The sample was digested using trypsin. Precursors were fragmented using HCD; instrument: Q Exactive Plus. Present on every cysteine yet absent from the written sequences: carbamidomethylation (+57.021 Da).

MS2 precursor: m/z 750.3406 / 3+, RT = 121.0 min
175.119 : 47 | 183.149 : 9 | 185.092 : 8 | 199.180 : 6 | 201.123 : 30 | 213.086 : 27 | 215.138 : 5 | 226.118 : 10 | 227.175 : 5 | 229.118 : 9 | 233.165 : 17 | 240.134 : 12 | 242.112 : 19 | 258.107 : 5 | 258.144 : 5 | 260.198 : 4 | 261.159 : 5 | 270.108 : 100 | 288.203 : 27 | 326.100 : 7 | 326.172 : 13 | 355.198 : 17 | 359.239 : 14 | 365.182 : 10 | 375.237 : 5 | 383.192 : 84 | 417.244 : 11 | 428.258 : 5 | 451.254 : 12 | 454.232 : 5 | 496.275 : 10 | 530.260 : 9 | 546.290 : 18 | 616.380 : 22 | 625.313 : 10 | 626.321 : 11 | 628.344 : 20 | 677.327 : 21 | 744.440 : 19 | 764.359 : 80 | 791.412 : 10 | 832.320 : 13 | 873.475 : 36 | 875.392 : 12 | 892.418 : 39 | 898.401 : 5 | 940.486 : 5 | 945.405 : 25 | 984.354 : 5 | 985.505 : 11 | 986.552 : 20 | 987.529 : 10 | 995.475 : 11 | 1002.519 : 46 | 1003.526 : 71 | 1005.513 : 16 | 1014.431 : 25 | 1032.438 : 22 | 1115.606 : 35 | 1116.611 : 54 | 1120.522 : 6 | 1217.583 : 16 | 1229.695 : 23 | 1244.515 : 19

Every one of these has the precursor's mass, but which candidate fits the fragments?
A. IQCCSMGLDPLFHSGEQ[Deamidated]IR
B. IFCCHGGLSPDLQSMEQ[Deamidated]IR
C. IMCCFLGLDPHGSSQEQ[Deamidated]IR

B, that is, IFCCHGGLSPDLQSMEQ[Deamidated]IR. Matched b and y ion counts: 4 for A, 14 for B and 4 for C.

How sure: 99%
Explained peaks: 175.12 [y1 +R], 288.20 [y2 +I], 417.24 [y3 +Q[Deamidated]], 546.29 [y4 +E], 677.33 [y5 +M], 764.36 [y6 +S], 892.42 [y7 +Q], 1120.52 [y9 +DL], 1217.58 [y10 +P], 261.16 [b2 +IF], 832.32 [b7], 945.41 [b8 +L], 1032.44 [b9 +S], 1244.52 [b11 +PD], 875.39 [y7-NH3], 1014.43 [b9-H2O], 233.17 [a2], 240.13 [GLS-H2O internal], 258.14 [GLS internal], 326.17 [PDL internal], 355.20 [GLSP internal], 454.23 [PDLQ internal]